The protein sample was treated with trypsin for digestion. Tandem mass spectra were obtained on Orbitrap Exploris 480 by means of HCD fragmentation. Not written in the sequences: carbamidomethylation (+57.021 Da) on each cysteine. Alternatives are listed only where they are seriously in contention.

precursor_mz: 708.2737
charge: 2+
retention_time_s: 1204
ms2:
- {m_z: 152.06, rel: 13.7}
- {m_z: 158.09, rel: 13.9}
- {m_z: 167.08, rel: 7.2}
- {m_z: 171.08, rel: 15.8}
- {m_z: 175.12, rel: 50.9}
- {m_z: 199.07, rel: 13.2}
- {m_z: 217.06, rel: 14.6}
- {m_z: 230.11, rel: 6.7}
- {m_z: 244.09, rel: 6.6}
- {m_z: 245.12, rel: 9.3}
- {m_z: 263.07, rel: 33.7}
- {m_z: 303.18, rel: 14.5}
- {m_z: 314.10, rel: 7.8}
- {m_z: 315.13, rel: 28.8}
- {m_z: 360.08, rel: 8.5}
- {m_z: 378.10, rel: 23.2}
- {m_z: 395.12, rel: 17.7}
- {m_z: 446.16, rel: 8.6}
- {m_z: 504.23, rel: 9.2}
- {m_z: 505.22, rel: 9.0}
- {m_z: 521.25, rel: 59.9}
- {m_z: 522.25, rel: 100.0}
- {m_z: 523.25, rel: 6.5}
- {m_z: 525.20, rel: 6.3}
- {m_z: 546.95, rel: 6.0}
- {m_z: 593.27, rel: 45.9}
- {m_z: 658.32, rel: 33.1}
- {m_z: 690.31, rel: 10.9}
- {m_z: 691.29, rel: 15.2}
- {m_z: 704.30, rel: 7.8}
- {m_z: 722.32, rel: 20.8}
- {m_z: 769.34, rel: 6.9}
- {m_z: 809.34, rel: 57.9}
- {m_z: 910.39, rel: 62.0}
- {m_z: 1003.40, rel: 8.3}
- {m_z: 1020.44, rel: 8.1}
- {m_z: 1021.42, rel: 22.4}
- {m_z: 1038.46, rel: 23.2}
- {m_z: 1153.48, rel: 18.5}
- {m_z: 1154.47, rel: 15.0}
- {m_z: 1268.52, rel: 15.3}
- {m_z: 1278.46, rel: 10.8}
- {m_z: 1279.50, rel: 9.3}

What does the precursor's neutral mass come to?
It comes to 1414.533 Da, via (m/z − 1.00728) × 2.

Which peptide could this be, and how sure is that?
M[Oxidation]DDQTSEASMER (confidence 99%)

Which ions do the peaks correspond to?
175.12 (y1), 593.27 (y5), 722.32 (y6), 809.34 (y7), 910.39 (y8), 1038.46 (y9), 1153.48 (y10), 1268.52 (y11), 263.07 (b2), 378.10 (b3), 158.09 (y1-NH3), 704.30 (y6-H2O), 1020.44 (y9-H2O), 1021.42 (y9-NH3), 199.07 (b2-CH4SO), 314.10 (b3-CH4SO), 360.08 (b3-H2O), 230.11 (internal-QT), 244.09 (internal-DQ)

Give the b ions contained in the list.
b2 and b3.